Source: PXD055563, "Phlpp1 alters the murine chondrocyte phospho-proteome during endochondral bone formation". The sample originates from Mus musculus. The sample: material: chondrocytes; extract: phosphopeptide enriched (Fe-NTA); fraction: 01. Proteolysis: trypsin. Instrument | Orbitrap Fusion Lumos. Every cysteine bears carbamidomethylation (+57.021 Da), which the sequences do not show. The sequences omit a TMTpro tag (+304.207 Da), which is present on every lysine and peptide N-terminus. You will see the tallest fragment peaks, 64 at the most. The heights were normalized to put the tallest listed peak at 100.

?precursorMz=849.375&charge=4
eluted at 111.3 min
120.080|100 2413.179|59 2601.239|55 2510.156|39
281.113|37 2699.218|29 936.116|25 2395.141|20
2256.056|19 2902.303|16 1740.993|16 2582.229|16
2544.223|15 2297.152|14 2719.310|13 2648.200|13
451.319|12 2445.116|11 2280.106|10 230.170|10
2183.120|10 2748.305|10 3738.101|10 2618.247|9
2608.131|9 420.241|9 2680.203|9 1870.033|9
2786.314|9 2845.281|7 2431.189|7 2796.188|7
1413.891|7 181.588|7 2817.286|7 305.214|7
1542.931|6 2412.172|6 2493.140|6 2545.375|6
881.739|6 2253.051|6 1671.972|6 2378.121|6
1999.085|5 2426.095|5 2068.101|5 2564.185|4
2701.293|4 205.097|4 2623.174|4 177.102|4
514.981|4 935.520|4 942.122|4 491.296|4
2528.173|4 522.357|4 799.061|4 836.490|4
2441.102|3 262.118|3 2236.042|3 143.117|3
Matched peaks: 120.08 F immonium | 262.12 internal GFG | 281.11 y2 | 305.21 intact tag | 420.24 b1 | 491.30 b3²⁺ | 514.98 b5³⁺ | 836.49 b6²⁺ | 935.52 b8-H3PO4²⁺ | 1413.89 b4 | 1542.93 b5 | 1671.97 b6 | 1740.99 b7-H3PO4 | 1870.03 b8-H3PO4 | 1999.09 b9-H3PO4 | 2699.22 b15-H3PO4
Assignment: DEKKEES[+79.9663]EES[+79.9663]DDDMGFGLFD 0.99
Modified residues: phosphorylation on S7 and phosphorylation on S10
Molecular formula: C120[13C]21H217N25[15N]6O58P2S
Theoretical neutral mass: 3393.4706 Da
Explained intensity: 32%
Bonds covered: 6 of 19
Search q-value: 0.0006
Observed mass: 3393.471 Da
Residues whose order the peaks leave open: E2-K3, S7-L18, F19-D20